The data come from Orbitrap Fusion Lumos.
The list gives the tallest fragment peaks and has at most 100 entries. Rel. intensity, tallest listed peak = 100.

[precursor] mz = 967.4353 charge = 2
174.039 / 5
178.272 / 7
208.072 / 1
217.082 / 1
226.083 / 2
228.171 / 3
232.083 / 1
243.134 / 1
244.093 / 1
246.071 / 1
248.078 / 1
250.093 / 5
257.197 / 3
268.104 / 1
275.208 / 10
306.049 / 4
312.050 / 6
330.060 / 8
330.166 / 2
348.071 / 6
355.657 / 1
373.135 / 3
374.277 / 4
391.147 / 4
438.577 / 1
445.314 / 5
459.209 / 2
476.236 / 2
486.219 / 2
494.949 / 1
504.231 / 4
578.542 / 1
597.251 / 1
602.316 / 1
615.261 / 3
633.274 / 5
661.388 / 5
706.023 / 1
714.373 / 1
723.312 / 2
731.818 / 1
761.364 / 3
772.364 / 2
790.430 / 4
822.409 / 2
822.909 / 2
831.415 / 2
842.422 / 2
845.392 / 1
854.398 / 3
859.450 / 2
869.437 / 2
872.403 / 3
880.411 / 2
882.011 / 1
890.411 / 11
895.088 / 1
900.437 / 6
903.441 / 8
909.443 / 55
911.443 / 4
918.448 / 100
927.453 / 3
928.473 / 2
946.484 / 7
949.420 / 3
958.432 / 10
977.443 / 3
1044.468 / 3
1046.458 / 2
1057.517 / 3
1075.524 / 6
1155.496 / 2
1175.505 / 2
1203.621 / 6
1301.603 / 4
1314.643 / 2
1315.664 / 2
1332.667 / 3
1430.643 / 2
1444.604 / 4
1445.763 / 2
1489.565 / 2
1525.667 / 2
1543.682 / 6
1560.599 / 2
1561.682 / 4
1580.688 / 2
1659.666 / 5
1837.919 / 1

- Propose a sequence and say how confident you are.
  1) SSSELEKESS[Phospho]ESEAVKK (prob. 95%)

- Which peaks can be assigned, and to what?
  - 217.082: internal SE
- 228.171: internal VK
- 243.134: internal EL
- 244.093: b3-H2O
- 257.197: y2-H2O
- 275.208: y2
- 330.166: internal SEL
- 373.135: b4-H2O
- 374.277: y3
- 391.147: b4
- 445.314: y4
- 459.209: internal SELE
- 476.236: a5
- 486.219: b5-H2O
- 504.231: b5
- 602.316: y11-H3PO4 2+
- 615.261: b6-H2O
- 633.274: b6
- 661.388: y6
- 731.818: b14-H3PO4 2+
- 761.364: b7
- 772.364: y13 2+
- 790.430: y7
- 831.415: y15-H3PO4 2+
- 845.392: b16-H3PO4 2+
- 859.450: y8-H3PO4
- 872.403: b8-H2O
- 880.411: y15 2+
- 890.411: b8
- 918.448: precursor-H3PO4 2+
- 946.484: y9-H3PO4
- 958.432: precursor-H2O 2+
- 977.443: b9
- 1044.468: y9
- 1046.458: b10-H3PO4
- 1075.524: y10-H3PO4
- 1155.496: y10-H2O
- 1175.505: b11-H3PO4
- 1203.621: y11-H3PO4
- 1301.603: y11
- 1332.667: y12-H3PO4
- 1430.643: y12
- 1445.763: y13-H3PO4
- 1489.565: b13
- 1560.599: b14
- 1561.682: b15-H3PO4
- 1659.666: b15

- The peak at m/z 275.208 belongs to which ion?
  The peak at m/z 275.208 is assigned to y2, which represents the last 2 residues (KK), charge 1+.

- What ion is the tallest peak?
  That's precursor-H3PO4 2+ at m/z 918.448, in other words the whole peptide after loss of phosphoric acid.